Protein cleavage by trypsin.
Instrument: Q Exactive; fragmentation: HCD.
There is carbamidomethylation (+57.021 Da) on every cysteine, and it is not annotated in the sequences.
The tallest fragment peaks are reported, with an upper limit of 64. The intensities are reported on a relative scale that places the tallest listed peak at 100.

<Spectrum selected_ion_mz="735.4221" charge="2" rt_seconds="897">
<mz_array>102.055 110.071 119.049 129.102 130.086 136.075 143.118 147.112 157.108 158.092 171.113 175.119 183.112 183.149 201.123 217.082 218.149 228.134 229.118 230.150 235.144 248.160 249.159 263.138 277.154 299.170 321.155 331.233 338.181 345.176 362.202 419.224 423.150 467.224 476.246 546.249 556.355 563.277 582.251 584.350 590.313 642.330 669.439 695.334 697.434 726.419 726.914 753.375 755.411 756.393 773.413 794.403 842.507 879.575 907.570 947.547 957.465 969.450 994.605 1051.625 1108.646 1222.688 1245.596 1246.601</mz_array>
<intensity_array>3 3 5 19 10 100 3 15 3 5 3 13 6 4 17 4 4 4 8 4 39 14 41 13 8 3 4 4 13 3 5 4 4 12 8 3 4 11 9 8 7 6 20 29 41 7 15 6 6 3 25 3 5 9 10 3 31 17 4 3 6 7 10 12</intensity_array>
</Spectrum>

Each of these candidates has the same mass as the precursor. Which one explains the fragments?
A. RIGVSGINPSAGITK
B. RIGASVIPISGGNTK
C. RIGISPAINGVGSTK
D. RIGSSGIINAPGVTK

B, i.e. RIGASVIPISGGNTK.

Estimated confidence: 99%
Peak annotations: 129.102 [y1-H2O], 130.086 [y1-NH3], 147.112 [y1], 230.150 [y2-H2O], 248.160 [y2], 345.176 [y3-NH3], 362.202 [y3], 419.224 [y4], 476.246 [y5], 546.249 [y6-NH3], 556.355 [a6], 563.277 [y6], 584.350 [b6], 669.439 [a7], 697.434 [b7], 726.419 [p-H2O^2], 726.914 [p-NH3^2], 756.393 [y8-NH3], 773.413 [y8], 879.575 [a9], 907.570 [b9], 994.605 [b10], 1051.625 [b11], 1108.646 [b12], 1222.688 [b13]